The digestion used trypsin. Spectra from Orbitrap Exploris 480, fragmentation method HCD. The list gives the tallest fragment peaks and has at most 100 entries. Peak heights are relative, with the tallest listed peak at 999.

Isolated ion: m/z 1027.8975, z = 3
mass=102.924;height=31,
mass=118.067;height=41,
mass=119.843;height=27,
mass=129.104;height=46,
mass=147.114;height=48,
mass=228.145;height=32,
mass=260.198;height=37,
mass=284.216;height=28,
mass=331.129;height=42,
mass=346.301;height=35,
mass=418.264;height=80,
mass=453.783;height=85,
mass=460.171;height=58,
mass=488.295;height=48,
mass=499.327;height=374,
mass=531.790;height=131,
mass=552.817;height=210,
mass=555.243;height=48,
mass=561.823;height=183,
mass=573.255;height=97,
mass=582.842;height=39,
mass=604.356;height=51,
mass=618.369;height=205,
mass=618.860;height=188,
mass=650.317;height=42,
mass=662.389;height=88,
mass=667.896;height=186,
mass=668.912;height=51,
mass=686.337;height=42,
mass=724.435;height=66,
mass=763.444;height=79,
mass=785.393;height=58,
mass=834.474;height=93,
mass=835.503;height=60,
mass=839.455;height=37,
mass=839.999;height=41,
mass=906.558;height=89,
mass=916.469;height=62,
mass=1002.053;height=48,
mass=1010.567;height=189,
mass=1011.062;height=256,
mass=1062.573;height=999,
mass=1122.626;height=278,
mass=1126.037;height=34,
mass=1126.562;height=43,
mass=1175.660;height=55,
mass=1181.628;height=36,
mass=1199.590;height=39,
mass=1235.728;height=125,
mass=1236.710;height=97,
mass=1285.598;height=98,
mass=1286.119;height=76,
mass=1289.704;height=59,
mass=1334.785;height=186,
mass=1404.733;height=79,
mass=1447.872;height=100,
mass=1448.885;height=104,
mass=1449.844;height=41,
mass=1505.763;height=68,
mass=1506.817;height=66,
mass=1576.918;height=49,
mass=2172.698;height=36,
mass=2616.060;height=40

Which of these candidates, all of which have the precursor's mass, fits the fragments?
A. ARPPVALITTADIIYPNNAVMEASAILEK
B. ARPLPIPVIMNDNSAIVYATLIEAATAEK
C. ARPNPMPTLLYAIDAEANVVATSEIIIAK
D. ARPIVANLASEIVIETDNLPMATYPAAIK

Option D. Matched b and y ion counts: 2 for A, 2 for B, 2 for C and 26 for D.

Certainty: high
Ion assignments:
| m/z | ion |
|---|---|
| 129.10 | y1-18 |
| 147.11 | y1 |
| 228.15 | b2 |
| 260.20 | y2 |
| 331.13 | internal TDN |
| 418.26 | b8(2+) |
| 453.78 | b9(2+) |
| 460.17 | internal ETDN |
| 488.30 | b10-18(2+) |
| 499.33 | y5 |
| 531.79 | y10(2+) |
| 552.82 | b11-18(2+) |
| 561.82 | b11(2+) |
| 618.37 | b12(2+) |
| 662.39 | y6 |
| 667.90 | b13(2+) |
| 724.44 | b14(2+) |
| 763.44 | y7 |
| 834.47 | y8 |
| 906.56 | b9 |
| 1002.05 | b19-17(2+) |
| 1010.57 | b19(2+) |
| 1011.06 | b19(2+) 13C |
| 1062.57 | y10 |
| 1122.63 | b11 |
| 1175.66 | y11 |
| 1235.73 | b12 |
| 1289.70 | y12 |
| 1334.79 | b13 |
| 1404.73 | y13 |
| 1447.87 | b14 |
| 1448.89 | b14 13C |
| 1505.76 | y14 |
| 1576.92 | b15 |